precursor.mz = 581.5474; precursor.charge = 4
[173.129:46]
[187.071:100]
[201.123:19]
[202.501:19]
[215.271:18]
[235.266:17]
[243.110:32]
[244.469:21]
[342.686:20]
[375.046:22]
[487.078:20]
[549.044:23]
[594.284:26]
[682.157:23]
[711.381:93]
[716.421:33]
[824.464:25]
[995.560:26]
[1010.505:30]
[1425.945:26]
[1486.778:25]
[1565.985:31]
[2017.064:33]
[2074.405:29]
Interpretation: GELSINEQSLNQWLGGHEAIK
How sure: 0.60
Not ruled out: nothing close
Precursor neutral mass: 2322.160 Da
Peak annotations: 187.07 is b2, 711.38 is y7, 824.46 is y8, 1010.51 is y9

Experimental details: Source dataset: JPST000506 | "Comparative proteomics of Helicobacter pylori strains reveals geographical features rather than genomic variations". Conditions of this sample: organism: Helicobacter pylori. The proteins underwent trypsin digestion.